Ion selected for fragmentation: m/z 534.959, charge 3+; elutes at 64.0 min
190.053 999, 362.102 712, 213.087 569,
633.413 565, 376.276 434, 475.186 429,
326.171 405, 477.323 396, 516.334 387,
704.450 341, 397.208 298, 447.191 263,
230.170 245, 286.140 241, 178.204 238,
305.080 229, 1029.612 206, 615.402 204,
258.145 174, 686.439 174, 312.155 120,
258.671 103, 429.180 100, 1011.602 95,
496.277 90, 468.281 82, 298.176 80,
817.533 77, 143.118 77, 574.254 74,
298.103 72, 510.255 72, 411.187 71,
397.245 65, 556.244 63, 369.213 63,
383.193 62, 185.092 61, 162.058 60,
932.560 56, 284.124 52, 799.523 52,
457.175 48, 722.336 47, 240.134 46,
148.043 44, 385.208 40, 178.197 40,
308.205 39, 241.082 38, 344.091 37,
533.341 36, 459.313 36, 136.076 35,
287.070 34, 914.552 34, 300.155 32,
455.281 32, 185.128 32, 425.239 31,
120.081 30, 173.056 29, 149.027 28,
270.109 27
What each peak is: [(376.276, "y1"), (477.323, "y2"), (633.413, "y4"), (704.450, "y5"), (817.533, "y6"), (932.560, "y7"), (1029.612, "y8"), (190.053, "b1"), (305.080, "b2"), (362.102, "b3"), (475.186, "b4"), (574.254, "b5"), (459.313, "y2-H2O"), (516.334, "y3-H2O"), (258.671, "y3-H2O++"), (615.402, "y4-H2O"), (308.205, "y4-H2O++"), (686.439, "y5-H2O"), (799.523, "y6-H2O"), (914.552, "y7-H2O"), (1011.602, "y8-H2O"), (241.082, "b2-CH4SO"), (287.070, "b2-H2O"), (298.103, "b3-CH4SO"), (344.091, "b3-H2O"), (411.187, "b4-CH4SO"), (457.175, "b4-H2O"), (510.255, "b5-CH4SO"), (556.244, "b5-H2O"), (722.336, "b7-CH4SO"), (162.058, "a1"), (447.191, "a4"), (173.056, "internal DG"), (185.092, "internal PD-CO"), (185.128, "internal IA"), (213.087, "internal PD"), (240.134, "internal VGT-H2O"), (258.145, "internal VGT"), (286.140, "internal DGI"), (300.155, "internal DIA"), (312.155, "internal VPD"), (326.171, "internal PDI"), (385.208, "internal DGIV"), (397.208, "internal PDIA"), (425.239, "internal IVPD"), (496.277, "internal PDIAV"), (230.170, "whole tag")]
Candidates:
- [Acetyl]-M[Oxidation]DGIVPDIAVGTK[TMT6plex]	0.99
Mods: acetylation on the N-terminus, oxidation on M1 and a TMT 6/10/11-plex tag on K13 | Monoisotopic mass: 1601.8537 Da | Intensity explained: 89% | Bond coverage: 11 of 12 | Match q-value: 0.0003 | Protein match: Polypyrimidine tract-binding protein 1 (Ptbp1, P17225) | Order taken from the database: V10-G11

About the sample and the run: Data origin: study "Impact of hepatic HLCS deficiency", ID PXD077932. The sample was taken from Mus musculus. Sample details: run type: fraction series; material: liver; genotype: Hlcs floxed; time: 24 h fasted; tmt mix: eGFP-injected control and iCre-injected Hlcs liver knockout; fraction: 18. Protein cleavage by trypsin. Recorded with HCD fragmentation (instrument: Orbitrap Fusion Lumos).